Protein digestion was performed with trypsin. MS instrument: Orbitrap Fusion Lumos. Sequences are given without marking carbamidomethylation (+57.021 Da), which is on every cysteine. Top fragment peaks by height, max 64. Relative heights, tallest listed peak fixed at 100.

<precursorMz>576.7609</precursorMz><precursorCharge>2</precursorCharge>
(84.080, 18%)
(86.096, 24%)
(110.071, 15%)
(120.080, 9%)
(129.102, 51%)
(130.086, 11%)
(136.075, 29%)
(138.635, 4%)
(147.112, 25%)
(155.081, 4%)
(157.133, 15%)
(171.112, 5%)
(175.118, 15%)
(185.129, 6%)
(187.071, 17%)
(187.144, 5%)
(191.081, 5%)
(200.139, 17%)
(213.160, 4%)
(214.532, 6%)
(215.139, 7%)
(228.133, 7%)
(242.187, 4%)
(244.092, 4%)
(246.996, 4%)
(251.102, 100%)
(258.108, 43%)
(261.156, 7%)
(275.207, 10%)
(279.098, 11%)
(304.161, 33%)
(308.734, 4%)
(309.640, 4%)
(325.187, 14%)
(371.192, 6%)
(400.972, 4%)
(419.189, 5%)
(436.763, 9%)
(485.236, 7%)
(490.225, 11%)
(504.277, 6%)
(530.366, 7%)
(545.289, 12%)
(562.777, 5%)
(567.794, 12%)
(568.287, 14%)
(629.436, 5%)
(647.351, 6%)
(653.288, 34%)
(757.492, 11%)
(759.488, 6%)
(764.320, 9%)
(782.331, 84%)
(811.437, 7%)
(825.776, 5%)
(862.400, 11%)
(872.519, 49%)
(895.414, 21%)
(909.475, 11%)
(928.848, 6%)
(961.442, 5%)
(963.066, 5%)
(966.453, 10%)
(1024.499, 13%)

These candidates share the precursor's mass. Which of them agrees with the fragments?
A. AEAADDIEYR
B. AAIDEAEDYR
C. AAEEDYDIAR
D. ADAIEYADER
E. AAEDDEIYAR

D

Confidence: 0.99
Interpreted peaks: 175.12 y1 | 304.16 y2 | 419.19 y3 | 490.23 y4 | 653.29 y5 | 782.33 y6 | 895.41 y7 | 966.45 y8 | 187.07 b2 | 258.11 b3 | 371.19 b4 | 764.32 y6-H2O | 86.10 L/I immonium | 136.08 Y immonium